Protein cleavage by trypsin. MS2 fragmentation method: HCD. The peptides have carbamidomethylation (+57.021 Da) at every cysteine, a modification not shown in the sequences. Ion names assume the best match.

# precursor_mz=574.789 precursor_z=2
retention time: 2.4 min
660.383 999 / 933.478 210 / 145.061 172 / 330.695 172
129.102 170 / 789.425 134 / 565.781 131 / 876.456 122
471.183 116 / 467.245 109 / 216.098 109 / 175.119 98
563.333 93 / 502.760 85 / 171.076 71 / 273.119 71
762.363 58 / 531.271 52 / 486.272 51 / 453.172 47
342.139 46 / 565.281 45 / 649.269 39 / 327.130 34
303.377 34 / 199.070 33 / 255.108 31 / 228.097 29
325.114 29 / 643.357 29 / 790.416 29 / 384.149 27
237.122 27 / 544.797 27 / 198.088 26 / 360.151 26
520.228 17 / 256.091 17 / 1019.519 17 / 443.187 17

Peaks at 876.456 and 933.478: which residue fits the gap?
The interval measures 57.022 and matches glycine (G), residue mass 57.021.

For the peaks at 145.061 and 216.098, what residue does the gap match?
A difference of 71.037 is observed; it matches alanine (A), residue mass 71.037.

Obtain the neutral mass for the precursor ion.
In daltons, 1147.563, from (m/z − 1.00728) × 2.

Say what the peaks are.
y1 +R	175.119
y4 +PYK	563.333
y5 +P	660.383
y5(2+)	330.695
y6 +E	789.425
y7 +S	876.456
y8 +G	933.478
y8(2+)	467.245
y9(2+) +A	502.760
y10(2+) +G	531.271
b2 +SG	145.061
b3 +A	216.098
b4 +G	273.119
b5 +S	360.151
y5-NH3	643.357
b3-H2O	198.088
b4-H2O	255.108
b5-H2O	342.139
b6-H2O	471.183
p-H2O(2+)	565.781
int. PPYK	486.272

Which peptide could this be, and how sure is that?
SGAGSEPPYKR
ID confidence: near certain
Alternatives: none in contention

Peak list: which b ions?
b2, b3, b4 and b5.